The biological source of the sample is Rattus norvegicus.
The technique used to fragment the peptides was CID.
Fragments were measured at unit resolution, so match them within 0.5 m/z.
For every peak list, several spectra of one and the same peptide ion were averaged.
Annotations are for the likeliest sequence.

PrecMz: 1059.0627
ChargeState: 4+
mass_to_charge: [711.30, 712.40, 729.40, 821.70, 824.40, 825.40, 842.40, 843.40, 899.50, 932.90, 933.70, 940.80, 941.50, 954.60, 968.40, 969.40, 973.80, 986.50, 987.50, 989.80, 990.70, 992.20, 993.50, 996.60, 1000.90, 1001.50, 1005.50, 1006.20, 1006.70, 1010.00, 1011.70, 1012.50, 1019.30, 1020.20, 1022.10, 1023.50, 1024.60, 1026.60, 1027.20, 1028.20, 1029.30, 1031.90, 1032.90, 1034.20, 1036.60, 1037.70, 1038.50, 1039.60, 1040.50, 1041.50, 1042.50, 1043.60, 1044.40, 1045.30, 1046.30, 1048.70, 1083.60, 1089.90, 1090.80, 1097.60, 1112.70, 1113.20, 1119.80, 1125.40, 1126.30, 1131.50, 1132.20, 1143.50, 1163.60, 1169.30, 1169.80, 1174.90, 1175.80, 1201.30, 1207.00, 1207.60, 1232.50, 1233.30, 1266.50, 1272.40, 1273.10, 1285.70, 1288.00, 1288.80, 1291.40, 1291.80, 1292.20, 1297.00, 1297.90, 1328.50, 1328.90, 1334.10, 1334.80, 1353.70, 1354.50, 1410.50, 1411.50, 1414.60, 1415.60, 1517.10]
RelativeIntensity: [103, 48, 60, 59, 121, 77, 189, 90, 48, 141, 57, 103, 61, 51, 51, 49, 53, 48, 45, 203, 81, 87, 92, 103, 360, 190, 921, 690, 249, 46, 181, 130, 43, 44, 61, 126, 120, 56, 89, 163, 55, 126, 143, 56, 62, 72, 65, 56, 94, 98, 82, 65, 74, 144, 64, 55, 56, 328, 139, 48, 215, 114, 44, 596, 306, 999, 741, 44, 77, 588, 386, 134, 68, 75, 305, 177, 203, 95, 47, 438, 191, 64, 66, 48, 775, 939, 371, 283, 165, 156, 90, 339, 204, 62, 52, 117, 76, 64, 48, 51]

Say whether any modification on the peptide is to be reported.
Modifications to report: none.

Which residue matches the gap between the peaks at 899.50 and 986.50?
With a residue mass of 87.03, serine (S) matches the gap of 87.00.

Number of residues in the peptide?
Length: 41 residues.

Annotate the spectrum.
1000.90: y9; 1097.60: y10 +P; 989.80: y18++; 1089.90: y20++ +AE; 1125.40: y21++ +A; 1174.90: y22++ +V; 1232.50: y23++ +D; 1297.00: y24++ +E; 1410.50: y26++ +NI; 940.80: y26+++; 1011.70: y29+++ +GGV; 1131.50: y33+++; 1169.30: y34+++ +I; 1207.00: y35+++ +L; 1272.40: y37+++ +PV; 1291.40: y38+++ +G; 729.40: b7; 842.40: b8 +I; 899.50: b9 +G; 986.50: b10 +S; 1414.60: b15; 993.50: b20++; 711.30: b7-H2O; 824.40: b8-H2O; 1334.10: b27++ or y39+++; 843.40: b8 iso1; 1415.60: b15 iso1

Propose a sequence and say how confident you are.
SFQGPVLIGSSQGGVNIEDVAAENPEAIVKEPVDIIEGVKK
Est. probability: 99%